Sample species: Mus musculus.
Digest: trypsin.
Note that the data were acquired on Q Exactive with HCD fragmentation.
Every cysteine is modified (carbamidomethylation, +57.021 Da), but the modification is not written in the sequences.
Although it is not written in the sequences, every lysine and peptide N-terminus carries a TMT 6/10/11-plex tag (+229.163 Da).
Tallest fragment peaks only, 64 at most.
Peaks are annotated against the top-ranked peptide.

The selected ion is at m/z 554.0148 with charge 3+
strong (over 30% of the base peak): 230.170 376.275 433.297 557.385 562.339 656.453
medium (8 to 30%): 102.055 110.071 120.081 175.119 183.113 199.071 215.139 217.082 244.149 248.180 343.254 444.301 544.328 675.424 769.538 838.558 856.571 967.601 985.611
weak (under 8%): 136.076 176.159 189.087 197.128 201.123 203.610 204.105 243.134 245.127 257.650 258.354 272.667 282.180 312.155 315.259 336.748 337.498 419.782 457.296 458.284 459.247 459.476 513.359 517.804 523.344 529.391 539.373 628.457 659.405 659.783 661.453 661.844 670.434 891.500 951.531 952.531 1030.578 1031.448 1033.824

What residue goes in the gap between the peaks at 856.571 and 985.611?
Between the peaks lies a gap of 129.040, matching glutamate (E), for which the residue mass is 129.043.

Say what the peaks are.
102.055 E immonium; 183.113 int. IS-H2O; 189.087 int. SE-CO; 197.128 int. TL-H2O; 199.071 int. SE-H2O; 201.123 int. IS; 215.139 int. TL; 217.082 int. SE; 230.170 whole tag; 243.134 int. EL; 272.667 y3-H2O^2; 315.259 a1; 343.254 b1; 376.275 y1; 433.297 y2; 444.301 b2; 529.391 a3; 539.373 b3-H2O; 544.328 y3-H2O; 557.385 b3; 562.339 y3; 628.457 a4; 656.453 b4; 675.424 y4; 769.538 b5; 838.558 b6-H2O; 856.571 b6; 891.500 y6; 967.601 b7-H2O; 985.611 b7

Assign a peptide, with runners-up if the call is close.
LTLVISELEGK
Match probability: 99%

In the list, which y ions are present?
y1, y2, y3, y4 and y6.

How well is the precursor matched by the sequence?
m/z calculated: 554.0147. Resulting error: +0.1 ppm.